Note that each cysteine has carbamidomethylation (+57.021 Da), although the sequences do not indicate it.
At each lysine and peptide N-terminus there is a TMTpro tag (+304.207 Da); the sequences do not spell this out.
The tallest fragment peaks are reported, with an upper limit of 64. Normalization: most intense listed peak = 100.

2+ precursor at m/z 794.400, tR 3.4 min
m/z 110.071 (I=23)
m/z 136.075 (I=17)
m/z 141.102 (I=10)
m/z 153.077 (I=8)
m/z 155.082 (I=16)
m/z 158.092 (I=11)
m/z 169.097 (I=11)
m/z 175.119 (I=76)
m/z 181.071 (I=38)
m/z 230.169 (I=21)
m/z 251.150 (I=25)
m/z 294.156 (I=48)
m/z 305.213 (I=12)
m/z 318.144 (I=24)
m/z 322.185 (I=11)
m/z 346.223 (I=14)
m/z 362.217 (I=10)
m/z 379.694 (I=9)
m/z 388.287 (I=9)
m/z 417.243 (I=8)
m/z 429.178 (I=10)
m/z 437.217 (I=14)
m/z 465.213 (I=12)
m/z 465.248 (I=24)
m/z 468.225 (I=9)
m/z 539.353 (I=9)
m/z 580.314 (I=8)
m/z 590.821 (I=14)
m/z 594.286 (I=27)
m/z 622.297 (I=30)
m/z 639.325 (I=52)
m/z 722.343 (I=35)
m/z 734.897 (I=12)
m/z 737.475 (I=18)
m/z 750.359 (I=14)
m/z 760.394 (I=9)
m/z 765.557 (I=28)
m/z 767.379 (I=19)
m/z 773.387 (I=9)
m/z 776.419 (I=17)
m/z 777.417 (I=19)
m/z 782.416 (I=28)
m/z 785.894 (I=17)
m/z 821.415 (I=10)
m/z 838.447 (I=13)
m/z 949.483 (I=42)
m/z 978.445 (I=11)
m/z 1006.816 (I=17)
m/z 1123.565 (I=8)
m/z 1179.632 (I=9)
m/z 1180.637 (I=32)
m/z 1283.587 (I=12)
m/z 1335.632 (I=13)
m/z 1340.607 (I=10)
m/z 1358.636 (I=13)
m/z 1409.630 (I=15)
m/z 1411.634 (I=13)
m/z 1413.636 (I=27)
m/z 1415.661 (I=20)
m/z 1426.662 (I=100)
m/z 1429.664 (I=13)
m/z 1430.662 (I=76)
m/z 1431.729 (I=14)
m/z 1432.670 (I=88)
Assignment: CEQVQPGYFR
Estimated confidence: 99%
Modifications: only the fixed ones
Explained intensity: 32%
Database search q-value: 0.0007
Protein's organism: Homo sapiens
Observed mass: 1586.785 Da
Residues the ladder does not order: P6-Y8
Assignments: 136.075 is imm Y, 158.092 is y1-NH3, 175.119 is y1, 305.213 is cleaved tag, 318.144 is internal-PGY, 322.185 is y2, 465.213 is internal-PGYF, 465.248 is b1, 468.225 is y3-NH3, 594.286 is b2, 622.297 is y5-NH3, 639.325 is y5, 722.343 is b3, 750.359 is y6-NH3, 767.379 is y6, 785.894 is p-NH3++, 821.415 is b4, 949.483 is b5, 1123.565 is y9

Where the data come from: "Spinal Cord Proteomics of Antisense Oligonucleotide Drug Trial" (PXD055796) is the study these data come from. Biological source: Homo sapiens. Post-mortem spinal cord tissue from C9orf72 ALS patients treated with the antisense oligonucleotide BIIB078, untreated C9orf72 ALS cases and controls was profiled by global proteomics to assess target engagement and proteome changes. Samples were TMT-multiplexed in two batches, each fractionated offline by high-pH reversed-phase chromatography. The sample: run type: fraction series; material: spinal cord tissue; extract: high-pH reversed-phase peptide fraction; fraction: 62. Digested with trypsin. Acquired on Orbitrap Astral with HCD.